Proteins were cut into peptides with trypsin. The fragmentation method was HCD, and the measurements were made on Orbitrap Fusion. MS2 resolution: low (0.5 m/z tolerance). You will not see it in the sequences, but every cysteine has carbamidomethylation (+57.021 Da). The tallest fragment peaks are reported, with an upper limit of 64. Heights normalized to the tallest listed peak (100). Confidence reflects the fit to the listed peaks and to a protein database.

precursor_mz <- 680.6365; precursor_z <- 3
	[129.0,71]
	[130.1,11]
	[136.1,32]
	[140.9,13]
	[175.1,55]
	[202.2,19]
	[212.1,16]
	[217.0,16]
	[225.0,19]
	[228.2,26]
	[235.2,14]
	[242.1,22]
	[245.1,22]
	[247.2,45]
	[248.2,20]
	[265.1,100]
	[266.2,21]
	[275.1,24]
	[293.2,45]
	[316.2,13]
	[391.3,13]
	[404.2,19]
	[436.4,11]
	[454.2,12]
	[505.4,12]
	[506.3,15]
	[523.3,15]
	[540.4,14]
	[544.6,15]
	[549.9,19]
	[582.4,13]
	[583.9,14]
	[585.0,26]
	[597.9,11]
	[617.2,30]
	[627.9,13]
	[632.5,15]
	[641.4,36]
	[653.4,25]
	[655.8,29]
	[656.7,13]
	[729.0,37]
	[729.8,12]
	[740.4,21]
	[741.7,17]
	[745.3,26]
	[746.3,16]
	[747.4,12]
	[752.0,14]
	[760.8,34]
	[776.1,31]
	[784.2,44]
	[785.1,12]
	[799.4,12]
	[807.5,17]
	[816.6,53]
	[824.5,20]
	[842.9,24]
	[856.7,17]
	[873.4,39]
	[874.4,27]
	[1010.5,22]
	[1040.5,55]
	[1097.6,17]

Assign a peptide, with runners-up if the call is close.
EYVQFM[Oxidation]ESHQQNVNDR
Match confidence: 0.99

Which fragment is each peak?
- imm. Y, 136.1
- y1, 175.1
- a2, 265.1
- b2-H2O, 275.1
- b2, 293.2
- y3, 404.2
- y5, 617.2
- y6, 745.3
- y6 M+1, 746.3
- y12(2+), 760.8
- y7, 873.4
- y8, 1010.5
- y9, 1097.6

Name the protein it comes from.
SSD domain-containing protein (A0A8D1Z7S4), residues 673 to 688 (other genes whose proteins hold it: 7).

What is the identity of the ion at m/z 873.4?
m/z 873.4, ion y7, the last 7 residues (QQNVNDR), charge 1+.

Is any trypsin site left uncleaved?
No.